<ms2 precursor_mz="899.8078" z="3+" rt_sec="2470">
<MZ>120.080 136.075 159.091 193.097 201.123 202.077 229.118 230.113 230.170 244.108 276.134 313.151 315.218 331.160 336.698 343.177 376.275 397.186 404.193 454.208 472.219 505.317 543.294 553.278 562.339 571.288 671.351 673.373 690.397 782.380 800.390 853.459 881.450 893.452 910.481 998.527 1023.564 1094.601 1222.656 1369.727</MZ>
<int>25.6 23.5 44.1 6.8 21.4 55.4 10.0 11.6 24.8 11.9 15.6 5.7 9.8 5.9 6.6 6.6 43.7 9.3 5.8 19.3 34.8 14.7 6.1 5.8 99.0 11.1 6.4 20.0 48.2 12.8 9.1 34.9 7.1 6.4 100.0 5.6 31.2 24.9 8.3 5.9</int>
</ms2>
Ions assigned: 120.080 -> imm(F), 136.075 -> imm(Y), 159.091 -> imm(W), 201.123 -> a(2), 229.118 -> b(2), 230.113 -> int(TQ), 230.170 -> tag ion, 244.108 -> int(WG), 276.134 -> int(QF), 313.151 -> int(TTQ-H2O), 331.160 -> int(TTQ), 336.698 -> y(4)-H2O^2, 343.177 -> int(VWG), 376.275 -> y(1), 397.186 -> b(3)-H2O, 404.193 -> int(QFQ), 454.208 -> b(4)-H2O, 472.219 -> b(4), 505.317 -> y(2), 543.294 -> a(5), 553.278 -> b(5)-H2O, 562.339 -> y(3), 571.288 -> b(5), 673.373 -> y(4)-NH3, 690.397 -> y(4), 782.380 -> b(8)-H2O, 800.390 -> b(8), 853.459 -> y(5), 881.450 -> b(9)-H2O, 893.452 -> y(6)-NH3, 910.481 -> y(6), 998.527 -> b(10), 1023.564 -> y(7), 1094.601 -> y(8), 1222.656 -> y(9), 1369.727 -> y(10)
First choice: EVWGVGTAVVTTQFQALGYQGEK[TMT6plex], 0.99
PTMs: a TMT 6/10/11-plex tag on K23; Formula: C120[13C]4H190N29[15N]O37; Error: +0.1 ppm; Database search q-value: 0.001; Source protein: Branched-chain-amino-acid aminotransferase (EU348_21215, A0A411DT64); Position in protein: 289-311

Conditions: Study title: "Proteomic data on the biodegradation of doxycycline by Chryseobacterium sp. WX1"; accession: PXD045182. Sample from Chryseobacterium sp. P567. The sample: strain: WX1; material: cells; time: 24 h; medium: doxycycline degradation medium. enzyme=trypsin. Setup: Orbitrap Exploris 480, HCD.